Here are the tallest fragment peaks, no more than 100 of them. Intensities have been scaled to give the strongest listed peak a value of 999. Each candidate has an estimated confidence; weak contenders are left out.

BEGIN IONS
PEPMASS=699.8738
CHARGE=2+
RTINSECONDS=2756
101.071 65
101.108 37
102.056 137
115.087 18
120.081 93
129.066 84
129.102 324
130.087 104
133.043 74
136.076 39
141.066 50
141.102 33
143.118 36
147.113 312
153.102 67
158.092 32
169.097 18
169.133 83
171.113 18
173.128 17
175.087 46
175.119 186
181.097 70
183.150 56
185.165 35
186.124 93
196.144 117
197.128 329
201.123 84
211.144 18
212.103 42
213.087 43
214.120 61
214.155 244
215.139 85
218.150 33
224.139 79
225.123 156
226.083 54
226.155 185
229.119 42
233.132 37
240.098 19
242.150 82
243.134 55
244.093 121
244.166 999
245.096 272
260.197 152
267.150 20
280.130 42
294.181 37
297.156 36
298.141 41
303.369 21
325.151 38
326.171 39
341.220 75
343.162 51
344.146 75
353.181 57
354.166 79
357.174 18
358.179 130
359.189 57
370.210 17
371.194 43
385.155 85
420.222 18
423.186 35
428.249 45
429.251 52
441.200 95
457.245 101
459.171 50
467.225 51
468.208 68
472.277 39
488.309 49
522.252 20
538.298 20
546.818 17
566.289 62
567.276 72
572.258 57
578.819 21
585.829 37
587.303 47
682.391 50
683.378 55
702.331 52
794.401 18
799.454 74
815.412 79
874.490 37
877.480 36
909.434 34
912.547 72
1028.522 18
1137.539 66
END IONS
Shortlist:
- QLENVLDDLDPK	0.90
Modifications: none; Elemental formula: C60H99N15O23; Monoisotopic mass: 1397.7038 Da; Precursor error: +20.9 ppm; Bond coverage: 9 of 11; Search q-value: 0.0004; Observed mass: 1397.733 Da; Stretches of unproven order: Q1-L2, N4-V5
Annotation:
mz,ion
244.166,y(2)
129.102,y(1)-H2O
147.113,y(1)
214.155,a(2)
226.155,y(2)-H2O
225.123,b(2)-NH3
102.056,E immonium
130.087,y(1)-NH3
441.200,internal DLDP
242.150,b(2)
815.412,y(7)
224.139,b(2)-H2O
354.166,b(3)-NH3
344.146,internal LDD
567.276,b(5)-NH3
468.208,b(4)-NH3
1137.539,b(10)-H2O
101.071,a(1)
566.289,b(5)-H2O
353.181,b(3)-H2O
359.189,y(3)
702.331,y(6)
467.225,b(4)-H2O
343.162,internal ENV
459.171,internal DDLD
587.303,y(5)
371.194,b(3)
472.277,y(4)
326.171,internal LDP
325.151,internal ENV-H2O
101.108,K immonium
909.434,b(8)-H2O
357.174,internal LEN
794.401,b(7)-H2O
1028.522,y(9)

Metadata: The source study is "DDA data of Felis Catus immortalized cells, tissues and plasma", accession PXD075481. The origin of the sample is Felis catus. Experimental condition: material: brain tissue; health: healthy. Digestion protease: trypsin. Measured on Q Exactive HF (HCD).